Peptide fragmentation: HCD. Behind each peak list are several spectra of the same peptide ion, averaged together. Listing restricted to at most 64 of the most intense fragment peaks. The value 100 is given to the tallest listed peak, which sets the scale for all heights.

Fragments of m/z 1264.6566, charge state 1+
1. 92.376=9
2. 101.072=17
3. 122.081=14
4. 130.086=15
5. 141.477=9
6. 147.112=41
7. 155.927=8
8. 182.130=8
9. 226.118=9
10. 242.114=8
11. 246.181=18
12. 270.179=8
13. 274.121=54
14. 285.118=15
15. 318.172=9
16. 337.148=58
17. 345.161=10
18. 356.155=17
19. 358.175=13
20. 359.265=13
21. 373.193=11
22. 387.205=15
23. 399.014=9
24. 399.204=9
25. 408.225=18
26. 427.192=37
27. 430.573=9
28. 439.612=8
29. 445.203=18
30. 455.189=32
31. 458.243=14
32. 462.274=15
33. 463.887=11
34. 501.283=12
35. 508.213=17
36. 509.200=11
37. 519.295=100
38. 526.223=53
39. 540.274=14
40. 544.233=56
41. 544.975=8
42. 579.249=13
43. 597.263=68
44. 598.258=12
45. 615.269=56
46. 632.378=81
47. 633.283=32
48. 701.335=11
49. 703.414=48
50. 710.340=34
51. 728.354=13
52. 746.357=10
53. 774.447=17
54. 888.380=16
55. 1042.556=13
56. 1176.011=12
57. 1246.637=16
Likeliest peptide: STSGGTAALGCLVK
Confidence: very strong, 99%
Other contenders: none
Elemental formula: C52H93N15O19S | Explained intensity: 48% | Bonds covered: 8 of 13
Fragment ions: y1 at 147.112 | y2 at 246.181 | y3 at 359.265 | y4 at 462.274 | y5 at 519.295 | y6 at 632.378 | y7 at 703.414 | y8 at 774.447 | b8 at 633.283 | b7-H2O at 544.233 | b8-H2O at 615.269 | b9-H2O at 728.354 | b11-H2O at 888.380 | precursor-H2O at 1246.637 | int LGC at 274.121 | int ALGC at 345.161 | int GCLV at 373.193 | int LGCL at 387.205